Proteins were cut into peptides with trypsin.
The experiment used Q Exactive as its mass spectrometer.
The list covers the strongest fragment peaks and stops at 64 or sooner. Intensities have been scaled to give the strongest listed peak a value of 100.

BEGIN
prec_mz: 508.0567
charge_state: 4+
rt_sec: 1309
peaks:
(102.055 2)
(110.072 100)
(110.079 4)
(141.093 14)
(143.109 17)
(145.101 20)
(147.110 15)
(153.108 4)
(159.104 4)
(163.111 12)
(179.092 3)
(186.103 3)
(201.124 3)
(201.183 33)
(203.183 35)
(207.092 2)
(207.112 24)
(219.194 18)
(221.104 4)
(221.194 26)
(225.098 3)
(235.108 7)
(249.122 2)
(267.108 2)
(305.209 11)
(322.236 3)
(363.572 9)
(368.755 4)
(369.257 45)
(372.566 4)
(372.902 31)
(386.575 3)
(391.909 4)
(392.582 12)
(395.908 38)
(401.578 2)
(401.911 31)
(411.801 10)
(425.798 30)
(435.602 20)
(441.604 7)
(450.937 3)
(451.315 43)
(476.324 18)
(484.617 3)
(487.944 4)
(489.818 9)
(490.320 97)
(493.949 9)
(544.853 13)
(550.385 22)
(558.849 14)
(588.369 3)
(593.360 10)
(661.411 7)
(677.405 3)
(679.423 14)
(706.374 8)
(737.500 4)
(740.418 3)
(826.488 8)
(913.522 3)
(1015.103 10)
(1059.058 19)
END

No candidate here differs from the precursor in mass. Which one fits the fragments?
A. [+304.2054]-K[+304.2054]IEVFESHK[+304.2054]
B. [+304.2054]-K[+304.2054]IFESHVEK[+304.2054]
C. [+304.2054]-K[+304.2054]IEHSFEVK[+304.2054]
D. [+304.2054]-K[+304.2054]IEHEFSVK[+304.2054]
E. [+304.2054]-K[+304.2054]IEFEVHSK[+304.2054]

C. b and y ions with a match: 6 for A, 6 for B, 15 for C, 11 for D and 5 for E.

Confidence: probable
Matched peaks:
102.055: immonium E
110.072: immonium H
207.112: internal SF-CO
225.098: internal HS
235.108: internal SF
267.108: internal EH
305.209: tag ion
369.257: b1++
372.902: b4+++
401.911: b5+++
425.798: b2++
450.937: b6+++
451.315: y1+
490.320: b3++
493.949: b7+++
550.385: y2+
558.849: b4++
593.360: b5-H2O++
661.411: y3-H2O+
679.423: y3+
737.500: b1+
740.418: b7++
826.488: y4+
913.522: y5+
1015.103: prec++